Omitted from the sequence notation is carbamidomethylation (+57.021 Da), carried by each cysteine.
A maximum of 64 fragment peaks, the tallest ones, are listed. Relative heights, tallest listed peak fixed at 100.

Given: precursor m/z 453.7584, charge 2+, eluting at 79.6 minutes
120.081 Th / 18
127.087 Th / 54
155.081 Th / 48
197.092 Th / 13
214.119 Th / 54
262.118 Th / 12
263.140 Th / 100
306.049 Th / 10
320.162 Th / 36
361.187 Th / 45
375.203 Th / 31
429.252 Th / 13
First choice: VNFLLGPF - secure
Modifications: none
Formula: C46H67N9O10
Monoisotopic mass: 905.5011 Da
Explained intensity: 95%
Bond coverage: 4 of 7
Organism: Brucella abortus
Cleavage: one end was not made by the enzyme
Stretches of unproven order: V1-N2, P7-F8
Fragment annotation:
120.081 Th / 18 (Imm-F)
127.087 Th / 54 (int GP-CO)
155.081 Th / 48 (int GP)
197.092 Th / 13 (b(2)-NH3+)
214.119 Th / 54 (b(2)+)
262.118 Th / 12 (int NF)
263.140 Th / 100 (y(2)+)
306.049 Th / 10 (none)
320.162 Th / 36 (y(3)+)
361.187 Th / 45 (b(3)+)
375.203 Th / 31 (int NFL)
429.252 Th / 13 (none)

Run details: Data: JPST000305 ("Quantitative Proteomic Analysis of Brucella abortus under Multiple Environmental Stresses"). The analysed material came from Brucella abortus. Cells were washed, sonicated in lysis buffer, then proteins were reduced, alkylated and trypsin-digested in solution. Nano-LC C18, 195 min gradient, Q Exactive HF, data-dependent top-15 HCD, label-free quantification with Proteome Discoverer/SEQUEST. Sample details: strain: 104-M; material: cells. The enzyme used for digestion was trypsin.